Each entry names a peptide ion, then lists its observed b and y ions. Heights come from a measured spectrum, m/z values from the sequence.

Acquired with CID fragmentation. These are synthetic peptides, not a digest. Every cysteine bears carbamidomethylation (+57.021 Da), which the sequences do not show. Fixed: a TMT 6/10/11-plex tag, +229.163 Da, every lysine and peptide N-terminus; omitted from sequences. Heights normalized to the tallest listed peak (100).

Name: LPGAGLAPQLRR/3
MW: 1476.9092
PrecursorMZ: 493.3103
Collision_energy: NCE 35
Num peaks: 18
175.119 11 y1
331.220 2 y2
335.211 48 y5++
343.254 30 b1
370.730 14 y6++
427.272 8 y7++
444.304 3 y3
455.783 2 y8++
497.328 3 b3
519.812 2 y10++
568.366 81 b4
572.363 2 y4
625.387 65 b5
652.406 100 b11++
669.415 25 y5
738.471 23 b6
740.453 4 y6
809.508 20 b7

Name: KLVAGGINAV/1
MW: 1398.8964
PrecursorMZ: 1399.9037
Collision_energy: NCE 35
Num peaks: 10
530.293 3 y6
587.428 34 b1
700.512 34 b2
799.581 57 b3
870.618 44 b4
927.639 19 b5
984.661 34 b6
1097.745 53 b7
1211.788 52 b8
1282.825 100 b9

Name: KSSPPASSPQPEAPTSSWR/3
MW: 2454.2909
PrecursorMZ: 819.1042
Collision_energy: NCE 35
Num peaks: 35
337.734 1 b2++
367.185 4 y6++
448.230 1 y3
478.302 1 b5++
515.751 12 y9++
535.262 2 y4
557.337 19 b7++
587.428 9 b1
600.853 1 b8++
628.307 11 y11++
636.310 2 y5
649.379 3 b9++
671.823 3 y12++
674.460 3 b2
713.409 70 b10++
715.339 1 y13++
733.363 34 y6
761.492 17 b3
804.400 20 y7
861.975 11 b13++
891.426 1 y17++
933.442 4 y8
934.942 3 y18++
1026.635 8 b6
1030.495 100 y9
1113.667 11 b7
1141.097 2 b18++
1158.554 5 y10
1200.699 32 b8
1255.607 27 y11
1342.639 4 y12
1425.810 8 b10
1429.671 3 y13
1597.760 2 y15
1694.813 2 y16

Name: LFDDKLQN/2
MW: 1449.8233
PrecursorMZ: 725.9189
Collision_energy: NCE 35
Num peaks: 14
343.254 16 b1
481.261 1 y6++
490.323 14 b2
539.321 10 b5++
595.863 29 b6++
605.350 68 b3
659.892 100 b7++
720.377 38 b4
731.461 14 y4
846.488 39 y5
961.515 5 y6
1077.635 3 b5
1108.584 14 y7
1190.719 3 b6

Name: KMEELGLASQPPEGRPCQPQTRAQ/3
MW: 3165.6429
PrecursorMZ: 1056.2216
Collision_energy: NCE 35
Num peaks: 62
350.690 3 y6++
359.738 1 b2++
374.215 1 y3
414.720 1 y7++
424.259 6 b3++
475.262 12 y4
488.781 23 b4++
543.261 9 y9++
545.323 9 b5++
573.833 33 b6++
587.428 29 b1
603.321 4 y5
621.312 13 y10++
630.375 37 b7++
649.823 100 y11++
665.894 27 b8++
700.374 54 y6
709.410 27 b9++
714.344 4 y12++
718.469 22 b2
762.870 9 y13++
773.439 29 b10++
811.397 73 y14++
828.432 12 y7
847.511 35 b3
870.492 13 b12++
875.426 10 y15++
918.942 23 y16++
935.013 14 b13++
954.461 31 y17++
963.524 10 b14++
976.554 51 b4
988.463 17 y8
1011.003 49 y18++
1039.513 37 y19++
1041.575 41 b15++
1085.516 64 y9
1089.638 19 b5
1096.055 73 y20++
1146.659 18 b6
1160.577 46 y21++
1170.116 6 b17++
1225.098 21 y22++
1234.146 45 b18++
1241.617 8 y10
1259.743 24 b7
1282.672 17 b19++
1290.618 50 y23++
1298.638 12 y11
1330.781 32 b8
1346.701 21 b20++
1397.225 18 b21++
1417.812 17 b9
1427.681 6 y12
1475.276 13 b22++
1510.794 12 b23++
1524.734 4 y13
1545.871 53 b10
1621.786 4 y14
1642.924 4 b11
1739.977 3 b12
1869.019 23 b13

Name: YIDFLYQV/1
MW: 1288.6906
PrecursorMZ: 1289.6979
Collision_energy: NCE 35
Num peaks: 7
393.234 6 b1
506.318 10 b2
621.345 73 b3
768.413 53 b4
881.497 91 b5
1044.560 99 b6
1172.619 100 b7

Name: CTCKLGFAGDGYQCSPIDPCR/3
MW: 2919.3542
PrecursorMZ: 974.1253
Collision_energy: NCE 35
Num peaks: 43
390.201 1 b1
432.202 38 y3
491.249 1 b2
504.772 2 b4++
547.229 3 y4
561.314 4 b5++
589.825 3 b6++
651.279 1 b3
663.359 7 b7++
676.790 2 y11++
698.878 8 b8++
727.388 3 b9++
757.366 3 y6
762.814 1 y13++
784.902 52 b10++
798.333 1 y14++
813.413 5 b11++
844.398 4 y7
871.867 2 y15++
894.944 9 b12++
900.377 1 y16++
956.919 5 y17++
958.974 5 b13++
1004.429 3 y8
1008.537 2 b4
1038.989 7 b14++
1082.505 9 b15++
1121.621 3 b5
1132.487 3 y9
1135.548 1 y18++
1178.643 2 b6
1187.573 5 b17++
1215.564 2 y19++
1245.087 100 b18++
1266.088 2 y20++
1295.551 1 y10
1325.711 2 b7
1352.572 13 y11
1373.629 2 b20++
1396.748 3 b8
1524.621 1 y13
1568.797 6 b10
1799.748 1 y16

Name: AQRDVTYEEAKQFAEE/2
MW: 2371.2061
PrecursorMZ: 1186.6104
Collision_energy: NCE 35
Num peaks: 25
429.266 2 b2
585.367 6 b3
700.394 21 b4
799.462 5 b5
875.480 26 b11++
894.430 1 y13++
900.510 4 b6
939.510 29 b12++
972.481 5 y14++
980.525 8 y6
1013.044 42 b13++
1036.510 7 y15++
1048.562 39 b14++
1051.562 25 y7
1063.573 7 b7
1113.084 100 b15++
1192.616 5 b8
1309.647 5 y9
1321.659 20 b9
1392.696 9 b10
1472.711 4 y10
1573.758 5 y11
1672.827 16 y12
1749.954 2 b11
1787.854 5 y13

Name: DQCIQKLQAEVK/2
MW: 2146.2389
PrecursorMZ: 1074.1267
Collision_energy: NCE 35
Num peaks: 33
345.197 5 b1
376.276 20 y1
473.256 4 b2
475.344 19 y2
604.387 11 y3
616.347 4 b6++
633.286 9 b3
637.416 2 y7++
672.889 4 b7++
675.424 17 y4
701.445 4 y8++
736.918 9 b8++
746.370 9 b4
757.987 4 y9++
772.437 6 b9++
803.482 14 y5
836.958 33 b10++
838.003 8 y10++
874.429 11 b5
886.492 20 b11++
902.032 100 y11++
916.567 19 y6
1231.687 23 b6
1273.824 14 y7
1344.771 20 b7
1401.883 11 y8
1472.830 21 b8
1514.967 6 y9
1543.867 13 b9
1672.909 25 b10
1674.998 4 y10
1771.978 19 b11
1803.056 8 y11